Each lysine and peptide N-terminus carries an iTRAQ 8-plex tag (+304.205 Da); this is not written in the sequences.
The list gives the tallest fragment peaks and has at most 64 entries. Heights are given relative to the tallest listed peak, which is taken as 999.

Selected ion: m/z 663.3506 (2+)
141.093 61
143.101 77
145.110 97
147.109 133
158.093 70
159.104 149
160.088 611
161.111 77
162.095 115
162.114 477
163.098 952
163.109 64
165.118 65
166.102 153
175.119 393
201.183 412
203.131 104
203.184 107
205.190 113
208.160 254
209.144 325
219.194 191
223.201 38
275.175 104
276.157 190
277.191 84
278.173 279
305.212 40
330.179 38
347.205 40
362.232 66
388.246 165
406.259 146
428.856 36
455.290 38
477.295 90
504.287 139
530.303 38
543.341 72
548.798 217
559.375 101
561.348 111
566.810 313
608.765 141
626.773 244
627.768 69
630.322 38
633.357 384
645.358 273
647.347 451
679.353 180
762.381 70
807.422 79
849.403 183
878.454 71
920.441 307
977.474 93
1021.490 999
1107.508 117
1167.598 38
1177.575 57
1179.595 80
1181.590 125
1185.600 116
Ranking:
  TASDQATTAR (99%)
Chemical formula: C46[13C]7H92N17[15N]O21
Calculated mass: 1324.6890 Da
Error: -1.7 ppm
Matched intensity: 19%
Bonds covered: 8 of 9
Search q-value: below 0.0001
Protein match: Eukaryotic translation initiation factor 4E type 2 (A0A3Q1FW00)
Protein's organism: Acanthochromis polyacanthus
Measured neutral mass: 1324.687 Da
Peak identities:
y6	647.35
y1	175.12
y9	920.44
y8	849.40
b4	679.35
b1	406.26
b2	477.30
b5	807.42
b6	878.45
y1-NH3	158.09
y7	762.38
y3	347.21
cleaved tag	305.21
y3-NH3	330.18
y6-NH3	630.32

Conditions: The sample material stems from Acanthochromis polyacanthus. Recorded for this sample: material: whole brain; time: juvenile, 5 weeks old; extract: protein, tryptic peptides, SCX fractionated; mixed channels: control and elevated CO2 (short-term, long-term, inter-generational) for sensitive and tolerant parental phenotypes. Proteins were cut into peptides with trypsin. MS instrument: Q Exactive HF.